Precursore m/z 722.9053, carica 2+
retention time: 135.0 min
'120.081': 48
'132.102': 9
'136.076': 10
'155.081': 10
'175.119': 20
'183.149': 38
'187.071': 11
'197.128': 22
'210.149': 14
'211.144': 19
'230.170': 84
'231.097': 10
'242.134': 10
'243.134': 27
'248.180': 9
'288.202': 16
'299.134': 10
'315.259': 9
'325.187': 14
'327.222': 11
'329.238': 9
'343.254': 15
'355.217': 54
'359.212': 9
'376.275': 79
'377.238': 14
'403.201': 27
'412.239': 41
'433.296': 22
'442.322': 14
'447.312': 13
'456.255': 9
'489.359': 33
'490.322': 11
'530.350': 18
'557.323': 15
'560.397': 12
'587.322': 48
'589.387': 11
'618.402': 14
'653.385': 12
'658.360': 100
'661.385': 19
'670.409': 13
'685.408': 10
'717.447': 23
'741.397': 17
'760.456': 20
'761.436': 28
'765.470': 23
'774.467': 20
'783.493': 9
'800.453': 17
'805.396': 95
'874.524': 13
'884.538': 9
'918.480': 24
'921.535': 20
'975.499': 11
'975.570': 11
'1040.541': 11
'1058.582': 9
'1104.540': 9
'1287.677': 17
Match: [+229.1629]-FLYFVEELR (confidence 90%)
Mods: a TMT 6/10/11-plex tag on the N-terminus
Elemental formula: C68[13C]4H106N13[15N]O17
Theoretical neutral mass: 1443.7965 Da
Mass error: -0.3 ppm
Matched intensity: 17%
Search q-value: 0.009
Fragment ions: immonium F = 120.081, immonium Y = 136.076, y(1)+ = 175.119, intact tag = 230.170, y(2)+ = 288.202, b(1)+ = 377.238, b(2)+ = 490.322, b(3)+ = 653.385, b(4)+ = 800.453

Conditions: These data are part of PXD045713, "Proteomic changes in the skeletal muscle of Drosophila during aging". Material from Drosophila melanogaster was analysed. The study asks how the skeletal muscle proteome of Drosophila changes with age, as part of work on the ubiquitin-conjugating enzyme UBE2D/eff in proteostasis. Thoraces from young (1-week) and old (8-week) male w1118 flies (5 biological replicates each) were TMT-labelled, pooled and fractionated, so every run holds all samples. Conditions of this sample: run type: fraction series; strain: w1118; material: thorax (skeletal muscle), male; mixed conditions: age 1 week and 8 weeks; fraction: 12. Digestion of the proteins employed trypsin. Spectra were recorded on Orbitrap Fusion using HCD fragmentation.